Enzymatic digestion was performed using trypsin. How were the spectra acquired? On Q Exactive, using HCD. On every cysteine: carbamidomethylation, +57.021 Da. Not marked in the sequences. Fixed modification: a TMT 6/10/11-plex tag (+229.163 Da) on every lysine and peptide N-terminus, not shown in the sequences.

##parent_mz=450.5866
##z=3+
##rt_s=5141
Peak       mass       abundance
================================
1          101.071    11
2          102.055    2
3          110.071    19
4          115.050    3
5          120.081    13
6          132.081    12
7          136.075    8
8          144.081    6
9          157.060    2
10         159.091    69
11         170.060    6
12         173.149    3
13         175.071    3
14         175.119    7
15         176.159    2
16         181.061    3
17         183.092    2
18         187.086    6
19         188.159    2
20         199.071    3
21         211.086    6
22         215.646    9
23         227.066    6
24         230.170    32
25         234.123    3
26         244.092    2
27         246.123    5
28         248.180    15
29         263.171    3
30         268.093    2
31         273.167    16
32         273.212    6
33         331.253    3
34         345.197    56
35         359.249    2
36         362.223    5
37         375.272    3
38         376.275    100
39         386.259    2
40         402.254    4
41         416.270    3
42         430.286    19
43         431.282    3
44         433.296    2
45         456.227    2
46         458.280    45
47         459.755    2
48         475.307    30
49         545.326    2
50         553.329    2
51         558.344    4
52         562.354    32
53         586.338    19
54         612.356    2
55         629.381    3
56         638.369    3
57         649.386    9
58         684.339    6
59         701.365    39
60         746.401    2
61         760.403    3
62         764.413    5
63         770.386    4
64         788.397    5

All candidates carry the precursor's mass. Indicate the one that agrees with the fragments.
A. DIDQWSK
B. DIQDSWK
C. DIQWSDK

B fits best. b and y ions matched: 5 for A, 9 for B and 5 for C.

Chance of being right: 99%
Identified fragments: imm. Q (101.07), imm. W (159.09), intact tag (230.17), internal QD (244.09), y2-NH3 2+ (273.17), b1 (345.20), y1-NH3 (359.25), y1 (376.28), a2 (430.29), b2 (458.28), y2-NH3 (545.33), a3 (558.34), y2 (562.35), b3 (586.34), y3 (649.39), b4-NH3 (684.34), b4 (701.37), y4-H2O (746.40), a5 (760.40), y4 (764.41), b5-H2O (770.39), b5 (788.40)